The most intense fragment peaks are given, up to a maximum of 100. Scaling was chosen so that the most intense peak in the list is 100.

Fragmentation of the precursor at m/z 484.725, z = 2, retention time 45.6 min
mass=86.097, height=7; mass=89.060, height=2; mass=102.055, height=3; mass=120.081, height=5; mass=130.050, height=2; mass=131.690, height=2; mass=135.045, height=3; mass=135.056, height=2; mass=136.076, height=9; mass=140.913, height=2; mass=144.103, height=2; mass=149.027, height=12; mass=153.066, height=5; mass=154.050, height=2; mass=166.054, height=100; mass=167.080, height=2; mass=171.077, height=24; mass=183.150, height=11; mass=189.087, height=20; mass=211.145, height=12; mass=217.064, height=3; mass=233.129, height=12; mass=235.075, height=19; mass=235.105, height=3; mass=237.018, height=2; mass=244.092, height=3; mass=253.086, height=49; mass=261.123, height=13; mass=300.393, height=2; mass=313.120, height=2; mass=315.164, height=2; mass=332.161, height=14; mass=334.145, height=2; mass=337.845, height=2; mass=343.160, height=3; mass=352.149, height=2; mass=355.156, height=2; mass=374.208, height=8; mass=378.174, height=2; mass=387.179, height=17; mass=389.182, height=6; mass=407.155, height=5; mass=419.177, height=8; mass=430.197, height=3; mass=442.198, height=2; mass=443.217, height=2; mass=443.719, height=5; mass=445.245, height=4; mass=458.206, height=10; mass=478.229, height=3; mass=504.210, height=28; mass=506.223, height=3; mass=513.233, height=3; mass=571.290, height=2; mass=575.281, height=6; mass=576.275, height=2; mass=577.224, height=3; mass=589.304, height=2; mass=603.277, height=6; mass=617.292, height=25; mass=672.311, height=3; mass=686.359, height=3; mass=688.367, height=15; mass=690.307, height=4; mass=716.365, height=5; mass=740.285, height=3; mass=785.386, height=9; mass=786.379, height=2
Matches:
#1 LPYAGDVSM(+15.99) (secure, 99%)
Mods: oxidation on M9 | Theoretical neutral mass: 967.4321 Da | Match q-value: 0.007 | From protein: Plasminogen activator inhibitor 2 (SERPINB2, P05120) | Species: Homo sapiens | Measured neutral mass: 967.435 Da
Peak assignments:
86.10	immonium L/I
102.06	y(1)-CH4SO
136.08	immonium Y
166.05	y(1)
183.15	a(2)
189.09	y(2)-CH4SO
211.15	b(2)
233.13	int(PY-CO)
235.08	y(2)-H2O
244.09	int(AGD)
253.09	y(2)
261.12	int(PY)
332.16	int(PYA)
334.15	y(3)-H2O
343.16	int(AGDV)
374.21	b(3)
389.18	int(PYAG)
407.16	int(YAGD)
445.25	b(4)
504.21	int(PYAGD)
577.22	y(6)-H2O
603.28	int(PYAGDV)
617.29	b(6)
688.37	a(7)
716.37	b(7)
785.39	b(8)-H2O

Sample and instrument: Origin (species): Homo sapiens. Recorded for this sample: strain: 721.221 B-lymphoblastoid cell line (monoallelic HLA); material: cells; genotype: HLA-B*15:02; treatment: no drug; extract: HLA class I-bound peptides (W6/32 immunoprecipitation, acid elution). Protease digestion: not performed. Acquired on Orbitrap Fusion with HCD.